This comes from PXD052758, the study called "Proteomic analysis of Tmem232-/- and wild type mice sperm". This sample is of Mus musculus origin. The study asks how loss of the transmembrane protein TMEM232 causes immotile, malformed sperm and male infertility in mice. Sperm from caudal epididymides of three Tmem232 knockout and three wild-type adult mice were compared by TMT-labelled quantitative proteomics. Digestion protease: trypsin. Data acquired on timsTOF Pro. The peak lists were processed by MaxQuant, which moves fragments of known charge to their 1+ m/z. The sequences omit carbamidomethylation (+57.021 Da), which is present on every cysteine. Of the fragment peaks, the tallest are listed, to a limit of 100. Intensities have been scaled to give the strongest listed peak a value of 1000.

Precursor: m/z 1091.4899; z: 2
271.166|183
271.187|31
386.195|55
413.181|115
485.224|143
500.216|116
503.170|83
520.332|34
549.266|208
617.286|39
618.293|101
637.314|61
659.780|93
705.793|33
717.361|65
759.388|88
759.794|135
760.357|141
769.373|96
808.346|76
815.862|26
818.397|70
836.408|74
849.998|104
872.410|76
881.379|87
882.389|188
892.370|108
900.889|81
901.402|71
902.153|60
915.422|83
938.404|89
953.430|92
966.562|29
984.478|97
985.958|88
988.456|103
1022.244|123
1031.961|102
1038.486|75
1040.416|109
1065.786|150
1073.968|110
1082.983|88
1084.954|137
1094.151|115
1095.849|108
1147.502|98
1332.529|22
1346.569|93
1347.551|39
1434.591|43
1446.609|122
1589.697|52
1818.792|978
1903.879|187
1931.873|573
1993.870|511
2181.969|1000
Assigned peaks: y5 549.266 | y6-H2O 618.293 | b15-H2O^2 808.346 | y8-H2O 818.397 | y8 836.408 | b16^2 881.379 | y16-H2O^2 882.389 | b17-H2O^2 900.889 | b17-NH3^2 901.402 | y18-H2O^2 988.456 | b19^2 1031.961 | p-NH3^2 1082.983 | b12 1346.569 | b17 1818.792 | a18 1903.879 | b18 1931.873 | y18 1993.870 | p 2181.969
Proposed sequence: TSPDNRPDDFSNSISQGIMT
Confidence in the match: fair
Observed mass: 2180.965 Da